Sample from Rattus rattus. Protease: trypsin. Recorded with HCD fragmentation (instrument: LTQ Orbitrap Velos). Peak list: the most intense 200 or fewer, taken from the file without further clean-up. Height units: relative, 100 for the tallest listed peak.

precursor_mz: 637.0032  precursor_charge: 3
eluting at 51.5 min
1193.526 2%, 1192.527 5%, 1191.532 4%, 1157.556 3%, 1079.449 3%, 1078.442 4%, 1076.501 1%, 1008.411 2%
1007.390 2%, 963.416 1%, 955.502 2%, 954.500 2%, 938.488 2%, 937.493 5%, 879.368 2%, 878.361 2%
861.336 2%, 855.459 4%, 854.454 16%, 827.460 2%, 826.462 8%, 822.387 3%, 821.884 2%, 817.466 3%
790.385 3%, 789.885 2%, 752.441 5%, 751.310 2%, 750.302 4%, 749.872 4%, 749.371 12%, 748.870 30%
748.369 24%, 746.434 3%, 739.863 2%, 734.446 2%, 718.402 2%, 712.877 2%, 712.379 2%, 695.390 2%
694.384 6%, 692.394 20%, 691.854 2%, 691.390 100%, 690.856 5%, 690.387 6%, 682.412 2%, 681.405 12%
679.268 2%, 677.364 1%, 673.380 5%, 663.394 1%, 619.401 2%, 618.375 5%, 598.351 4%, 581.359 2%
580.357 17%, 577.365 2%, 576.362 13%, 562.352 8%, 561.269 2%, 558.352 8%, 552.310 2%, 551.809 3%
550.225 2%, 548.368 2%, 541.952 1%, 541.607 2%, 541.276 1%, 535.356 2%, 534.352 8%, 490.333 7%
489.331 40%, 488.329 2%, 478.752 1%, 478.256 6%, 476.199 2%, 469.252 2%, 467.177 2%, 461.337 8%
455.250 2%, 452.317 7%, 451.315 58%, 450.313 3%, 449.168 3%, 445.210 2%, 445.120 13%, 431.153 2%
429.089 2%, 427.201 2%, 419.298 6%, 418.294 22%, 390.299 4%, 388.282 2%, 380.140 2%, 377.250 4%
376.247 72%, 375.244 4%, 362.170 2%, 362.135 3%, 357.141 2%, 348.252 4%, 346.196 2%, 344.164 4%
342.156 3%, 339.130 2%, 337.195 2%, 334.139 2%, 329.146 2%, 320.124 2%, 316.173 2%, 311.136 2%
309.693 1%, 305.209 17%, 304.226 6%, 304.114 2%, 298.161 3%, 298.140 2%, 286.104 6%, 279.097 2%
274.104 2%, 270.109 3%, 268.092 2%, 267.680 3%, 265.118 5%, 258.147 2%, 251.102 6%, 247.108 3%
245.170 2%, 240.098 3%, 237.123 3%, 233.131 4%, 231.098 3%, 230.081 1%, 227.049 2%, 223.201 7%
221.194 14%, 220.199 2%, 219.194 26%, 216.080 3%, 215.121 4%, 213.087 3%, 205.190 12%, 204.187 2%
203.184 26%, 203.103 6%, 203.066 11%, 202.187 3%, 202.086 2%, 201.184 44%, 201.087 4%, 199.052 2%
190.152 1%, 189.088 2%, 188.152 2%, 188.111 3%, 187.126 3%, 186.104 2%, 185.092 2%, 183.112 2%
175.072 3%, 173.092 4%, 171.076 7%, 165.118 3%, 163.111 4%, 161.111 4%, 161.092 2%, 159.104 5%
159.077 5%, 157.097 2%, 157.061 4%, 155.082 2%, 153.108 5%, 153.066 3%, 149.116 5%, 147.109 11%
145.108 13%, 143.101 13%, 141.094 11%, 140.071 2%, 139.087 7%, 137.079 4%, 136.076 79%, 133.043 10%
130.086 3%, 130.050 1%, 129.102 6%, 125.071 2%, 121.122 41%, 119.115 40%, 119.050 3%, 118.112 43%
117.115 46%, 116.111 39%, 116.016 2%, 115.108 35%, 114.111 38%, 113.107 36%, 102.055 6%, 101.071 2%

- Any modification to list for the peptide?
  Yes. Modification list: an iTRAQ 8-plex tag on the N-terminus and an iTRAQ 8-plex tag on K12.

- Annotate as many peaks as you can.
  y1 (451.315), y2 (580.357), y3 (681.405), y4 (752.441), y6 (954.500), y9 3+ (445.210), b1 (376.247), b2 (489.331), b3 (576.362), b4 (691.390), b5 (854.454), b6 (955.502), b8 (1157.556), y2-H2O (562.352), y3-H2O (663.394), b3-H2O (558.352), b4-H2O (673.380), b6-H2O (937.493), a1 (348.252), a2 (461.337), a3 (548.368), a5 (826.462), internal AT-H2O (155.082), internal TS-CO (161.092), internal TS-H2O (171.076), internal AT (173.092), internal SD-CO (175.072), internal TS (189.088), internal SD (203.066), internal TE-CO (203.103), internal TE-H2O (213.087), internal TE (231.098), internal YT-CO (237.123), internal YT-H2O (247.108), internal DY-CO (251.102), internal YT (265.118), internal SDA (274.104), internal DY (279.097), internal TSD-H2O (286.104), internal TSD (304.114), internal DYT-H2O (362.135), internal DYT (380.140), internal SDYT (467.177), Imm-E (102.055), Imm-Y (136.076), cleaved tag (305.209), tag reporter (113.107), tag reporter (114.111), tag reporter (115.108), tag reporter (116.111), tag reporter (117.115), tag reporter (118.112), tag reporter (119.115), tag reporter (121.122), Imm-Y iso1 (137.079), b1 iso1 (377.250), y1 iso1 (452.317), b2 iso1 (490.333), b3 iso1 (577.365), y2 iso1 (581.359), y3 iso1 (682.412), b4 iso1 (692.394), a5 iso1 (827.460), b5 iso1 (855.459), b6-H2O iso1 (938.488)

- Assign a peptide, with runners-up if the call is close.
  [iTRAQ8plex]-ALSDYTSDATEK[iTRAQ8plex]
Certainty: 99%
Other contenders: none close